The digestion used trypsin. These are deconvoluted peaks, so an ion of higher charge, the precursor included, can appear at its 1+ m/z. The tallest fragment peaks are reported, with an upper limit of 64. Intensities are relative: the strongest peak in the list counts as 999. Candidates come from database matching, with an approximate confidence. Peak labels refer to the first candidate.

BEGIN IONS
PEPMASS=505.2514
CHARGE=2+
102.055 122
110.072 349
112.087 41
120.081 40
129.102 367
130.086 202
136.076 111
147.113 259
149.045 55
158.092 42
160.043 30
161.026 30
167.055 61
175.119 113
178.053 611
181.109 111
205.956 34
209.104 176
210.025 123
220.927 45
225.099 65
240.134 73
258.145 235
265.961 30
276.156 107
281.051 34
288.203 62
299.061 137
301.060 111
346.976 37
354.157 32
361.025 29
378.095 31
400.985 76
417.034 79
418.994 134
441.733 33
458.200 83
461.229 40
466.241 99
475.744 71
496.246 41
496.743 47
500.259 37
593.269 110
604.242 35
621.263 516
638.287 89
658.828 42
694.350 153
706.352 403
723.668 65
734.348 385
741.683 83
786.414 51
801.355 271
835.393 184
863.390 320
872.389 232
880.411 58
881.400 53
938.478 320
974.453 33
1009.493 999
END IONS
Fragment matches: {"147.113": "y1 +K", "276.156": "y2 +E", "458.200": "b4", "621.263": "b5 +Y", "734.348": "b6 +I", "863.390": "b7 +E", "129.102": "y1-H2O", "130.086": "y1-NH3", "258.145": "y2-H2O", "604.242": "b5-NH3", "593.269": "a5", "706.352": "a6", "835.393": "a7", "496.246": "p-H2O^2", "496.743": "p-NH3^2", "1009.493": "p", "102.055": "imm E", "112.087": "imm R-NH3", "136.076": "imm Y"}
Putative peptide: RDEGYIEK
P(correct): 99%
Calculated monoisotopic mass: 1008.4876 Da; Precursor mass error: +0.6 ppm; Matched intensity: 50%; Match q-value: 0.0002; Observed mass: 1008.488 Da